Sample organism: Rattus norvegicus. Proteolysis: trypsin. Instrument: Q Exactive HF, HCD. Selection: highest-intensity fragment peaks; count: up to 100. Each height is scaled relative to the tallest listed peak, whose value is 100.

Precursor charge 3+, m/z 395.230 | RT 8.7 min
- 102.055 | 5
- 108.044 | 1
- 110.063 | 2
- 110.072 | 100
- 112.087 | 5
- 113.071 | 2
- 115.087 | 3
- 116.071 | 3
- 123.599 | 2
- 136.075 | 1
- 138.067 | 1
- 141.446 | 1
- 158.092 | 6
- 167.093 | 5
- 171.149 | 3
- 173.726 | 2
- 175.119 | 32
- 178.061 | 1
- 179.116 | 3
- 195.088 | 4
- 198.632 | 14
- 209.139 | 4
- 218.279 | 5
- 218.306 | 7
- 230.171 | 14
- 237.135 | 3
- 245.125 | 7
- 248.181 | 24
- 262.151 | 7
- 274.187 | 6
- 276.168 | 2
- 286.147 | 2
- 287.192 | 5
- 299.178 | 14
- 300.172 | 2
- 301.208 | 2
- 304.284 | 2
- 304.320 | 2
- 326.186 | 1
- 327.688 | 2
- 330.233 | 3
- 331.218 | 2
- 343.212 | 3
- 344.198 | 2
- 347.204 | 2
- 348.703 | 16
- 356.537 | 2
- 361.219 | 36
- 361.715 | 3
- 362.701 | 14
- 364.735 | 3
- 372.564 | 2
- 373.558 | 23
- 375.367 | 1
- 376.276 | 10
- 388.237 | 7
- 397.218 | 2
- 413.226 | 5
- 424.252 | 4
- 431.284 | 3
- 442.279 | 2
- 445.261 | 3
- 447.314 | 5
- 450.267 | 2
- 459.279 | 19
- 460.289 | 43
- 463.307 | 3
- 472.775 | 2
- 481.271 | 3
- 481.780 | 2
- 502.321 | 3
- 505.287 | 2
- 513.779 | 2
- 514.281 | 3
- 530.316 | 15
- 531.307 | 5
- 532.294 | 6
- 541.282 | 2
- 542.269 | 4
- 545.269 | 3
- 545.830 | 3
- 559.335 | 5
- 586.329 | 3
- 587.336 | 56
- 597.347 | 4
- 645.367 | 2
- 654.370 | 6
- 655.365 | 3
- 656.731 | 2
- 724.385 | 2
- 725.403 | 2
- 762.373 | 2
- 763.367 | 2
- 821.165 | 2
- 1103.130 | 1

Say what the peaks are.
110.072 is immonium H, 112.087 is immonium R-17, 158.092 is y1-17, 167.093 is internal GH-28, 175.119 is y1, 195.088 is internal GH, 209.139 is internal HV-28, 230.171 is whole tag, 237.135 is internal HV, 245.125 is y2-17, 262.151 is y2, 287.192 is b1, 299.178 is y5^2+, 327.688 is y6^2+, 343.212 is y3-18, 361.219 is y3, 362.701 is b6^2+, 388.237 is b2, 431.284 is a3, 442.279 is y4-18, 459.279 is b3, 460.289 is y4, 502.321 is a4, 505.287 is b9^2+, 530.316 is b4, 587.336 is b5, 597.347 is y5, 654.370 is y6, 725.403 is y7

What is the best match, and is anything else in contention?
(tmt)-GTAAGHVVSR - very strong, 99%

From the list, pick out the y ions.
y1, y2, y3, y4, y5, y6 and y7.

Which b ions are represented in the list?
b1, b2, b3, b4, b5, b6 and b9.

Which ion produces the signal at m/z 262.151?
Assignment for m/z 262.151: y2, i.e. the last 2 residues (SR), charge 1+.